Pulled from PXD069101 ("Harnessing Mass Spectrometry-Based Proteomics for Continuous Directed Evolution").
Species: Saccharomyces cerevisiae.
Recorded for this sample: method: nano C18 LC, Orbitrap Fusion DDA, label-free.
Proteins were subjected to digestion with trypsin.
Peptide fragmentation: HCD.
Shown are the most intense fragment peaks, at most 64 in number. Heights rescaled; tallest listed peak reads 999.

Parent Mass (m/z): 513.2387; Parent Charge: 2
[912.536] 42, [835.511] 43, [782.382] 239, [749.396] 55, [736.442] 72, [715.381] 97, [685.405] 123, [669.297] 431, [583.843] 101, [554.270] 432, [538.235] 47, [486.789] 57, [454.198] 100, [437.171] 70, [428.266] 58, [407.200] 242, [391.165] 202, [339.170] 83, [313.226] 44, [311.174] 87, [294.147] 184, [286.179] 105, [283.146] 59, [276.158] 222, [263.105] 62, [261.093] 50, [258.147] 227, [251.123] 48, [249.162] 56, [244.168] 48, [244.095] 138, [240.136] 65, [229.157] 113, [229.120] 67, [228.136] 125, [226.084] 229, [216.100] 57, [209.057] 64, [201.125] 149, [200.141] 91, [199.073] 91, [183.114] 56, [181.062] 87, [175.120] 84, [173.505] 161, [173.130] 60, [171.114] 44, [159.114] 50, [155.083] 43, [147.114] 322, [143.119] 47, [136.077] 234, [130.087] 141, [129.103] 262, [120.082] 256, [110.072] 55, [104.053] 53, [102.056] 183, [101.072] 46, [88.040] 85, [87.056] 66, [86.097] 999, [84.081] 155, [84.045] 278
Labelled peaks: 147.114 is y1 +K, 276.158 is y2 +E, 407.200 is y3 +M, 554.270 is y4 +F, 669.297 is y5 +D, 782.382 is y6 +L, 244.095 is b2 +EN, 129.103 is y1-H2O, 130.087 is y1-NH3, 258.147 is y2-H2O, 226.084 is b2-H2O, 339.170 is b3-H2O, 454.198 is b4-H2O, 102.056 is a1, 216.100 is a2, 200.141 is NL-CO internal, 201.125 is LD-CO internal, 228.136 is NL internal, 229.120 is LD internal, 261.093 is ME internal, 263.105 is DF internal, 84.045 is immonium E-H2O, 84.081 is immonium K-NH3, 86.097 is immonium L/I, 87.056 is immonium N, 88.040 is immonium D, 104.053 is immonium M, 120.082 is immonium F
Candidate sequences: {"ENLDFMEK": 0.99}
Mods: none
Monoisotopic mass: 1024.4535 Da
Error: +9.1 ppm
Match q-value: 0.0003
Protein: Uncharacterized trans-sulfuration enzyme YHR112C (YHR112C, P38716)
Location: 45-52
Observed mass: 1024.463 Da
Stretches of unproven order: E1-N2